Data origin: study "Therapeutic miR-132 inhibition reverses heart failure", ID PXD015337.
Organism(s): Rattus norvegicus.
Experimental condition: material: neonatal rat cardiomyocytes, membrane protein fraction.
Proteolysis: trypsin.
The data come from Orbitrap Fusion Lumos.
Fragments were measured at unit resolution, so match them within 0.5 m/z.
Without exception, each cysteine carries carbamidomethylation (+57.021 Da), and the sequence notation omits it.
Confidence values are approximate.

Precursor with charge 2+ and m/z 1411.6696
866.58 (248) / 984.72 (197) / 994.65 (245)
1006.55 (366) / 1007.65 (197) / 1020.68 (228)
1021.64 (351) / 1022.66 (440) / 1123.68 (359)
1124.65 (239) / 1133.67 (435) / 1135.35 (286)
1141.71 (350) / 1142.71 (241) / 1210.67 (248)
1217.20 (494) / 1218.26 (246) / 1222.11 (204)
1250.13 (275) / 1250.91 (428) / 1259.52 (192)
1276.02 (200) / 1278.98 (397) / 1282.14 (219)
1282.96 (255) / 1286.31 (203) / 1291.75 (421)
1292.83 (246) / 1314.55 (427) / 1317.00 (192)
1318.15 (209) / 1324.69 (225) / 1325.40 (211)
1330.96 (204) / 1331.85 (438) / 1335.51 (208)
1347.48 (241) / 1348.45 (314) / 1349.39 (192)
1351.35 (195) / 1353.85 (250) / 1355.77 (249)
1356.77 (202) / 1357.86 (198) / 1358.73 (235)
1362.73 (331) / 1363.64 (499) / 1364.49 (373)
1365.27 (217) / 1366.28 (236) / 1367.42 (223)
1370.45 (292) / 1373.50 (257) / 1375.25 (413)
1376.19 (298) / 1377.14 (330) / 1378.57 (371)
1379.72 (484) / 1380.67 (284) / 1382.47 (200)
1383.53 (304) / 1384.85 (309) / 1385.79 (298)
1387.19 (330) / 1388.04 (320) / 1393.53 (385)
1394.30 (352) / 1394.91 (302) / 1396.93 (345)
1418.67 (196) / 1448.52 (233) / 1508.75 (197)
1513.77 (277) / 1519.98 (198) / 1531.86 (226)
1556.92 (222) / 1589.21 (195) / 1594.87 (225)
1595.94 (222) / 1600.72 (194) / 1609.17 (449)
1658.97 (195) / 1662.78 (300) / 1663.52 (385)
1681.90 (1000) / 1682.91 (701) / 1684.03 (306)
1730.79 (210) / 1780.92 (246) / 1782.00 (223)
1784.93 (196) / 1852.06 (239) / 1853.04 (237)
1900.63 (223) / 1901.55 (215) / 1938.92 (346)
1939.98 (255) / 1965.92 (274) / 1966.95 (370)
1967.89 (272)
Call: EHGYLGNLSAVSSSEGTIEETLNEASK (prob. 99%)
Mods: none; Molecular formula: C118H188N32O48; Calculated mass: 2821.3254 Da; Precursor mass error: -0.3 ppm; Explained intensity: 27%; Cleavages seen: 10 of 26; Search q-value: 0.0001; Protein's organism: Rattus norvegicus; Precursor neutral mass: 2821.325 Da; Stretches of unproven order: G3-L8, S13-E15, G16-T17, E19-K27
Peak identities: 1681.90 [y16] | 1682.91 [y16+i] | 1133.67 [y10] | 1291.75 [y12] | 1278.98 [y25^2] | 1123.68 [b11-H2O] | 1141.71 [b11] | 1938.92 [y19] | 1513.77 [b15-H2O] | 1939.98 [y19+i] | 1210.67 [b12-H2O] | 866.58 [b8-H2O] | 1292.83 [y12+i] | 1780.92 [y17] | 1142.71 [b11+i] | 1347.48 [y26^2] | 1852.06 [y18] | 1853.04 [y18+i] | 1020.68 [y9] | 1531.86 [b15] | 1594.87 [y15] | 1782.00 [y17+i] | 1595.94 [y15+i] | 1784.93 [b18-H2O]